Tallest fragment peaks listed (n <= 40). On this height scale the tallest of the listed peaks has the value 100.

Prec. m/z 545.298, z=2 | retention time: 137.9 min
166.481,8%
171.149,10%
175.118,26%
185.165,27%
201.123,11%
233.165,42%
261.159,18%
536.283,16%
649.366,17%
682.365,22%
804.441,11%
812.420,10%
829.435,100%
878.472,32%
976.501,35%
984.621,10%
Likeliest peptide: IFFNVFFR (prob. 99%)
Elemental formula: C57H76N12O10
Calculated monoisotopic mass: 1088.5807 Da
Cleavages seen: 4 of 7
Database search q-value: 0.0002
Assignments:
- 175.118: y1
- 233.165: a2
- 261.159: b2
- 682.365: y5
- 829.435: y6
- 976.501: y7

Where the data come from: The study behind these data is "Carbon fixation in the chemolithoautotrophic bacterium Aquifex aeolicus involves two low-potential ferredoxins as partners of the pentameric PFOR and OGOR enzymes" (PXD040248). The sample was sourced from Aquifex aeolicus. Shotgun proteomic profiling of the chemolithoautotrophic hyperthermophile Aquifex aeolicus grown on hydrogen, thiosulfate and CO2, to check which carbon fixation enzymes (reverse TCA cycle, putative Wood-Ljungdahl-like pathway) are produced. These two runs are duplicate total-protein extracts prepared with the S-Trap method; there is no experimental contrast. Sample conditions: strain: VF5; material: cells; medium: SME mineral medium with H2/CO2 and thiosulfate; time: late exponential phase; extract: soluble fraction. The digestion used trypsin. These are HCD spectra acquired on Q Exactive.